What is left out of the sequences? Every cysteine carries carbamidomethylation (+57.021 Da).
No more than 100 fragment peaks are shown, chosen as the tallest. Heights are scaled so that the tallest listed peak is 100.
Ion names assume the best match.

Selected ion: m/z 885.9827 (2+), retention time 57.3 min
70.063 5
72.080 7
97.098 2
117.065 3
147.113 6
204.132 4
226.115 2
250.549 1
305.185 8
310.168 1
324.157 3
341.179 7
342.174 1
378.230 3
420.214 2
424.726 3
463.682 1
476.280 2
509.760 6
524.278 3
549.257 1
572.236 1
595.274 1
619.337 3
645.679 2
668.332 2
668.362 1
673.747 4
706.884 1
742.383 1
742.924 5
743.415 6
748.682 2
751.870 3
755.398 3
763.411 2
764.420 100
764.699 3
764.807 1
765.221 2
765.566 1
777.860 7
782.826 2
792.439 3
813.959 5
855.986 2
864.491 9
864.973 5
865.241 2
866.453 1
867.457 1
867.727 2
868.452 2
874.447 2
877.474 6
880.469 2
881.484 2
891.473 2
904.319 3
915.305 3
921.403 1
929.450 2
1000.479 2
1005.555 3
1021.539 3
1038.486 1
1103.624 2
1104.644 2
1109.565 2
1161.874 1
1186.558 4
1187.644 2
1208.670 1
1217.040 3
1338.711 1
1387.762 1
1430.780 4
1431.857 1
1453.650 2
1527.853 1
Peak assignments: 70.063 (immonium P); 72.080 (immonium V); 117.065 (a2); 147.113 (y1); 204.132 (y2); 226.115 (b3-H2O); 305.185 (y3); 341.179 (b4); 476.280 (y4); 549.257 (b6-H2O); 668.332 (b7); 668.362 (internal-PETVLQ); 706.884 (y13-H2O^2+); 764.420 (y14^2+); 813.959 (y15^2+); 874.447 (y8-NH3); 877.474 (p-NH3^2+); 880.469 (b9); 891.473 (y8); 1103.624 (y10); 1109.565 (b11); 1187.644 (y11-NH3); 1208.670 (b12); 1430.780 (y13); 1527.853 (y14)
Proposed peptides: {"GSVPPETVLQTVSK[+43.0058]TGK": 0.85}
Formula: C76H131N21O27
Error: -0.8 ppm
Intensity explained: 56%
Bonds covered: 11 of 16
Protein: Copper transport protein ATOX1 (L484_018316, W9QGD7)
Neutral mass: 1769.951 Da
Residues whose order the peaks leave open: G1-S2, P5-T7, V8-L9, Q10-T11

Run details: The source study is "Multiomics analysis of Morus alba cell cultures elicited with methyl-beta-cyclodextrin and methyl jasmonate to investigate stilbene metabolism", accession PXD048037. Sample: Morus alba. Sample details: material: suspension culture cells; extract: total protein, phenol extraction, tryptic digest. Protease used: trypsin. Acquired on 6550 iFunnel Q-TOF LC/MS with CID.